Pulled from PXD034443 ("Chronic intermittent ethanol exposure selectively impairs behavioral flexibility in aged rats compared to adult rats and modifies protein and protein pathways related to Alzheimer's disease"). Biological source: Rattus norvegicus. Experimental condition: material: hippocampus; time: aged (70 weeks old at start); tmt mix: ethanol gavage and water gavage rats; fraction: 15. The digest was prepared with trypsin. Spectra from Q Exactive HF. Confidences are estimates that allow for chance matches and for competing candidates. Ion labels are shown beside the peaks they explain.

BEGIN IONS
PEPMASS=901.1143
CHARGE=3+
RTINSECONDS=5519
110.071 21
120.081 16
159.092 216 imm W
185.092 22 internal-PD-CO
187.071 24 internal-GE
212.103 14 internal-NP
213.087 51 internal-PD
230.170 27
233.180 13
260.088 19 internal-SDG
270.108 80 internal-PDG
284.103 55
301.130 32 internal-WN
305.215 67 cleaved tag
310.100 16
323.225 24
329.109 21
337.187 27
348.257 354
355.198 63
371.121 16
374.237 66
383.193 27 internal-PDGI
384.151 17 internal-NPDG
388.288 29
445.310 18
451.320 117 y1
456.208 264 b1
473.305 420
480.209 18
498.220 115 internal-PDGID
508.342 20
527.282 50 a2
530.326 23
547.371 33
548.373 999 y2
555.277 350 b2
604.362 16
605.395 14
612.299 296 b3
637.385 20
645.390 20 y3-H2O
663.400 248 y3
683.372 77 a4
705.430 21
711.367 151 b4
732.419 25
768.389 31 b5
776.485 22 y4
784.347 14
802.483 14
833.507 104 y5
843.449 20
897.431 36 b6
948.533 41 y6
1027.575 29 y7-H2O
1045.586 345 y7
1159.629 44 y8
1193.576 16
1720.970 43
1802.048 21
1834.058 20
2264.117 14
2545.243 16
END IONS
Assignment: (tmtpro)-C(triox)VGVGESDGSIWNPDGIDPK(tmtpro)
Posterior probability: 90%
Molecular formula: C103[13C]14H183N25[15N]4O41S
Calculated monoisotopic mass: 2700.3198 Da
Intensity explained: 72%
Cleavages seen: 14 of 19
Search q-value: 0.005